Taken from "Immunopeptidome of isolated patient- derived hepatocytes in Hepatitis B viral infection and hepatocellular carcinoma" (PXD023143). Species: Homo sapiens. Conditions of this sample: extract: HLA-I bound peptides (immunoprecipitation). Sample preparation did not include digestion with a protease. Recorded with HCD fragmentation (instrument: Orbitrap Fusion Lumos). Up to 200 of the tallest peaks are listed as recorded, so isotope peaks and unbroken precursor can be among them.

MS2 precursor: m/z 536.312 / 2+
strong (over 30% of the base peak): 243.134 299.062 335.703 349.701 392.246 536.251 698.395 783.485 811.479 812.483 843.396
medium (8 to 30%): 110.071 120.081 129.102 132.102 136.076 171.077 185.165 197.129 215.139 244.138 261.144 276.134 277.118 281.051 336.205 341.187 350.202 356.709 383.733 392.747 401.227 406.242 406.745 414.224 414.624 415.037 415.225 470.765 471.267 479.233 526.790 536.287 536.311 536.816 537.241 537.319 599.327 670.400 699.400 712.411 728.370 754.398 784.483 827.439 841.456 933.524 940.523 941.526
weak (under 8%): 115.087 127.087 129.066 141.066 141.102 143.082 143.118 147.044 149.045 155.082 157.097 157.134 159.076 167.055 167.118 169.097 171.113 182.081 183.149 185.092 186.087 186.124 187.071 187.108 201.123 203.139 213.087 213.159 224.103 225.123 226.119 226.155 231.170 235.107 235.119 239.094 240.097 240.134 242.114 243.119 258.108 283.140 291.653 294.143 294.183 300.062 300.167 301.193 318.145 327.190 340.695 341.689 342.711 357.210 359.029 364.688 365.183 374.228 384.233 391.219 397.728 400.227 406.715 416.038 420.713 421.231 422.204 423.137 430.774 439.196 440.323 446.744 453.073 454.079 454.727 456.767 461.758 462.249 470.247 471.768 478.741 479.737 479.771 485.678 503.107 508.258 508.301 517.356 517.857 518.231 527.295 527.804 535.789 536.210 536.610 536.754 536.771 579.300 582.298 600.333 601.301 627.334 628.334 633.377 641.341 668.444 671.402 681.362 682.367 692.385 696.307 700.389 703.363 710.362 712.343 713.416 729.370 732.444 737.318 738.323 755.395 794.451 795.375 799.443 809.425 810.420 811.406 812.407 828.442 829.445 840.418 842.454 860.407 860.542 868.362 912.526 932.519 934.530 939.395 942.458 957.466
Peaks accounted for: 132.10: y1, 243.13: y2-H2O, 244.14: y2-H2O iso1, 261.14: y2, 291.65: b5-NH3++, 300.17: b5++, 340.70: b6-H2O++, 341.19: b6-NH3++, 341.69: b6-NH3++ iso1, 349.70: b6++, 350.20: b6++ iso1, 374.23: y3, 397.73: b7-NH3++, 400.23: b3, 406.24: b7++, 406.75: b7++ iso1, 461.76: b8-H2O++, 462.25: b8-NH3++, 470.77: b8++, 471.27: b8++ iso1, 471.77: b8++ iso2, 527.80: precursor-NH3++, 536.31: precursor++, 582.30: b5-NH3, 599.33: b5, 600.33: b5 iso1, 670.40: a6, 671.40: a6 iso1, 681.36: b6-NH3, 682.37: b6-NH3 iso1, 698.40: b6, 699.40: b6 iso1, 783.49: a7, 784.48: a7 iso1, 794.45: b7-NH3, 811.48: b7, 812.48: b7 iso1, 912.53: a8, 940.52: b8, 941.53: b8 iso1
Proposed sequence: KRDAQVIEL (confidence 0.98)
Modified residues: none
Formula: C46H82N14O15
Bonds covered: 5 of 8
Protein: Transmembrane protein 273 (TMEM273, Q5T292)
Location: 97-105
Organism: Homo sapiens